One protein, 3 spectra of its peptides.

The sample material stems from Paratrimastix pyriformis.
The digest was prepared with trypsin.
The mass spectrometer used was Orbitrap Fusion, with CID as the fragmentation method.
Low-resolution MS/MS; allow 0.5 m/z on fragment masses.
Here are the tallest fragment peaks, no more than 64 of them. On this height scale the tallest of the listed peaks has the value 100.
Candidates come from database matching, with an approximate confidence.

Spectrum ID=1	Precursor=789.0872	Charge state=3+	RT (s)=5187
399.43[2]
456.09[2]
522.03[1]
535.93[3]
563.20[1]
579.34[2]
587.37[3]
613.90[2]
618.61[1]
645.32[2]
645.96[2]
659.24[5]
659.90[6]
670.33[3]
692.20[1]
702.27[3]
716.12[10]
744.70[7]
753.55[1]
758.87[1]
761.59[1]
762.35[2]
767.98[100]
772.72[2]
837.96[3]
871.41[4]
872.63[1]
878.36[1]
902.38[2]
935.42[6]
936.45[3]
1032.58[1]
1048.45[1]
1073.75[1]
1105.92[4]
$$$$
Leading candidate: (tmt)-K(tmt)PILC(cam)SC(cam)IGGEEM(ox)LGAR (confidence 0.99)
Peak assignments:
- y9, 935.42
- b1 +(tmt)-K(tmt), 587.37
- b4++ +PIL, 456.09
- b5++ +C(cam), 535.93
- b8++ +SC(cam)I, 716.12
- b9++ +G, 744.70
- y9 iso1, 936.45

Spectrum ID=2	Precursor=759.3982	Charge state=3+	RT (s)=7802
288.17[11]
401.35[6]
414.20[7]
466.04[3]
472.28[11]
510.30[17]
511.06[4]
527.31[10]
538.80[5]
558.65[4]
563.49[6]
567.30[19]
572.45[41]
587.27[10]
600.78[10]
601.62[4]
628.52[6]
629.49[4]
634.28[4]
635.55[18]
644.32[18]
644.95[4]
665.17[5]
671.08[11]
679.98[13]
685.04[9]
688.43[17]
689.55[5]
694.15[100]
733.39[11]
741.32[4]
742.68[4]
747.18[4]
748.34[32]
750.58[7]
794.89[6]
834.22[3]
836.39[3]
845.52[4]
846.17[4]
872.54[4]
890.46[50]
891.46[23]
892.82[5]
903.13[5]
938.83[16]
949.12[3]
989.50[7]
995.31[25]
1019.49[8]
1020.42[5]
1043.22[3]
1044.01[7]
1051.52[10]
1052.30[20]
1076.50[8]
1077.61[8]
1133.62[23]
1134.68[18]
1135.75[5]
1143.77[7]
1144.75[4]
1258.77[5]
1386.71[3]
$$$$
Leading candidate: (tmt)-MC(cam)IVTNAGGPGVMATDALIR (confidence 0.99)
Peak assignments:
- y2 +IR, 288.17
- y3 +L, 401.35
- y4 +A, 472.28
- y5 +D, 587.27
- y6 +T, 688.43
- y8 +MA, 890.46
- y9 +V, 989.50
- y11++ +PG, 572.45
- y12++ +G, 600.78
- b3 +(tmt)-MC(cam)I, 634.28
- b4 +V, 733.39
- b7 +TNA, 1019.49
- b7++, 510.30
- b8 +G, 1076.50
- b9 +G, 1133.62
- b9++, 567.30
- b11++ +PG, 644.32
- b12 +V, 1386.71
- b12++, 694.15
- b14++ +MA, 794.89
- b15++ +T, 845.52
- b16++ +D, 903.13
- b17++ +A, 938.83
- b18++ +L, 995.31
- b19++ +I, 1051.52
- y7-H2O, 741.32
- y8-H2O, 872.54
- b11-H2O++, 635.55
- b12-H2O++, 685.04
- b15-H2O++, 836.39
- y6 iso1, 689.55
- y8 iso1, 891.46
- b7 iso1, 1020.42
- b9 iso1, 1134.68

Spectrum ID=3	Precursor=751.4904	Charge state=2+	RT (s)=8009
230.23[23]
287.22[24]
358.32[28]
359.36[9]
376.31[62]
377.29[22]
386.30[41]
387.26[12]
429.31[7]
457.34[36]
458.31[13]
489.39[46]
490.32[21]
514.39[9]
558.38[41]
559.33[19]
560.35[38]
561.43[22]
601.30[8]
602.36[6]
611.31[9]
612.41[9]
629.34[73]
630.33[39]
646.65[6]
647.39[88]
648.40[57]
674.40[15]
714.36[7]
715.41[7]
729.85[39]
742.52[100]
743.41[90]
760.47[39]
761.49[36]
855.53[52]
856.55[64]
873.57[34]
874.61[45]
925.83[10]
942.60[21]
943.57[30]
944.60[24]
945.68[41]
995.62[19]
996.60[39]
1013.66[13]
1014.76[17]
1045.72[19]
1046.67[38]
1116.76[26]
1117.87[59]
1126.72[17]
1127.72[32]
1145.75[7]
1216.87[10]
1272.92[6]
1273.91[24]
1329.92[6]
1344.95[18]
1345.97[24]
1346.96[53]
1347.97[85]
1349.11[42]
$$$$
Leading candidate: (tmt)-GVATALLSALK(tmt) (confidence 0.99)
Peak assignments:
- y1 +K(tmt), 376.31
- y2 +L, 489.39
- y3 +A, 560.35
- y4 +S, 647.39
- y5 +L, 760.47
- y6 +L, 873.57
- y8 +TA, 1045.72
- y9 +A, 1116.76
- b1 +(tmt)-G, 287.22
- b2 +V, 386.30
- b3 +A, 457.34
- b4 +T, 558.38
- b5 +A, 629.34
- b7 +LL, 855.53
- b8 +S, 942.60
- b9 +A, 1013.66
- b10 +L, 1126.72
- y8-H2O++, 514.39
- b5-H2O, 611.31
- b9-H2O, 995.62
- a3, 429.31
- a6, 714.36
- a2 or y1-H2O, 358.32
- y1 iso1, 377.29
- b2 iso1, 387.26
- b3 iso1, 458.31
- b4 iso1, 559.33
- b5 iso1, 630.33

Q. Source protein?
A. Acetyl-CoA synthetase (PAPYR_6378, A0ABQ8UIG0).

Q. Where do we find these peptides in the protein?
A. MCIVTNAGGPGVMATDALIR (304-323), KPILCSCIGGEEMLGAR (408-424), GVATALLSALK (833-843).

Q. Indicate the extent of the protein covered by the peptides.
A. Coverage by residue: 48 of 901 (5%).